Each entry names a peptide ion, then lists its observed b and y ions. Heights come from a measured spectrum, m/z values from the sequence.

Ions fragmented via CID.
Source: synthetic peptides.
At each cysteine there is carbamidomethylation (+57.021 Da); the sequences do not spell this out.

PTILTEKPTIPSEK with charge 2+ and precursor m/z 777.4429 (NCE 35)
276.1554|0.03 [y2] 312.1918|0.10 [b3]
363.1874|0.05 [y3] 386.2160|0.01 [y7^2]
392.2342|0.01 [b7^2] 425.2758|0.11 [b4]
450.2635|0.01 [y8^2] 460.2402|1.00 [y4]
491.2844|0.01 [b9^2] 526.3235|0.05 [b5]
565.3086|0.03 [y10^2] 573.3243|0.07 [y5]
596.3528|0.01 [b11^2] 621.8506|0.08 [y11^2]
639.8688|0.02 [b12^2] 655.3661|0.16 [b6]
674.3719|0.03 [y6] 678.3926|0.19 [y12^2]
704.3901|0.04 [b13^2] 728.9165|0.14 [y13^2]
771.4247|0.20 [y7] 783.4611|0.09 [b7]
880.5139|0.02 [b8] 899.5197|0.33 [y8]
981.5615|0.04 [b9] 1028.5623|0.26 [y9]
1094.6456|0.89 [b10] 1129.6100|0.48 [y10]
1191.6984|0.02 [b11] 1242.6940|0.17 [y11]
1278.7303|0.02 [b12] 1355.7781|0.03 [y12]
1407.7729|0.07 [b13] 1456.8257|0.01 [y13]

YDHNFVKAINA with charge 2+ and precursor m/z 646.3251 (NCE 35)
204.0979|0.08 [y2] 279.0975|0.01 [b2]
317.1819|0.03 [y3] 388.2191|0.03 [y4]
416.1565|0.11 [b3] 438.7505|0.01 [y8^2]
488.2378|0.14 [b8^2] 507.2800|1.00 [y9^2]
516.3140|0.21 [y5] 530.1994|0.15 [b4]
544.7798|0.21 [b9^2] 564.7935|0.09 [y10^2]
601.8013|0.35 [b10^2] 615.3824|0.20 [y6]
677.2678|0.18 [b5] 762.4509|0.16 [y7]
776.3362|0.30 [b6] 876.4938|0.21 [y8]
904.4312|0.08 [b7] 975.4683|0.06 [b8]
1013.5527|0.01 [y9] 1088.5524|0.37 [b9]
1128.5796|0.01 [y10]

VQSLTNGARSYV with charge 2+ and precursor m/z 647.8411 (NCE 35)
228.1343|1.00 [b2] 281.1496|0.15 [y2]
315.1663|0.42 [b3] 326.6743|0.01 [y6^2]
368.1816|0.13 [y3] 428.2504|0.19 [b4]
507.7700|0.10 [b10^2] 524.2827|0.68 [y4]
529.2980|0.37 [b5] 534.2776|0.17 [y10^2]
595.3198|0.40 [y5] 598.3069|0.06 [y11^2]
643.3409|0.01 [b6] 652.3413|0.22 [y6]
700.3624|0.02 [b7] 766.3842|0.14 [y7]
771.3995|0.02 [b8] 867.4319|0.16 [y8]
927.5007|0.10 [b9] 980.5160|0.06 [y9]
1014.5327|0.06 [b10] 1067.5480|0.35 [y10]
1177.5961|0.02 [b11] 1195.6066|0.01 [y11]

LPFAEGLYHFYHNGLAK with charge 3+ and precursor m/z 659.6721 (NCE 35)
211.1441|0.02 [b2] 218.1499|0.01 [y2]
251.6528|0.01 [y5^2] 320.1823|0.01 [y6^2]
331.2340|0.01 [y3] 358.2125|0.02 [b3]
388.2554|0.02 [y4] 401.7140|0.03 [y7^2]
429.2496|0.02 [b4] 475.2481|0.03 [y8^2]
502.2984|0.02 [y5] 514.7636|0.06 [b9^2]
558.2922|0.04 [b5] 588.2979|0.08 [b10^2]
615.3137|0.03 [b6] 625.3093|0.07 [y10^2]
639.3573|0.07 [y6] 669.8295|0.01 [b11^2]
681.8513|0.04 [y11^2] 710.3621|0.22 [y12^2]
728.3978|0.01 [b7] 738.3589|0.02 [b12^2]
774.8834|0.29 [y13^2] 802.4206|0.09 [y7]
823.8912|0.01 [b14^2] 880.4332|0.04 [b15^2]
883.9361|1.00 [y15^2] 891.4611|0.02 [b8]
915.9517|0.10 [b16^2] 949.4890|0.06 [y8]
1028.5200|0.02 [b9] 1086.5480|0.01 [y9]
1175.5884|0.01 [b10] 1249.6113|0.01 [y10]
1338.6517|0.01 [b11] 1419.7168|0.01 [y12]
1475.7107|0.01 [b12] 1548.7594|0.01 [y13]

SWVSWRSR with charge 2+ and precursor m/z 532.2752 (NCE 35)
175.1190|0.10 [y1] 262.1510|0.15 [y2]
274.1186|1.00 [b2] 302.6693|0.03 [y4^2]
346.1854|0.12 [y5^2] 373.1870|0.10 [b3]
395.7196|0.28 [y6^2] 418.2521|0.06 [y3]
445.2194|0.01 [b7^2] 460.2191|0.06 [b4]
488.7592|0.14 [y7^2] 604.3314|0.09 [y4]
646.2984|0.02 [b5] 691.3634|0.38 [y5]
790.4318|0.22 [y6] 802.3995|0.16 [b6]
889.4315|0.17 [b7] 976.5112|0.01 [y7]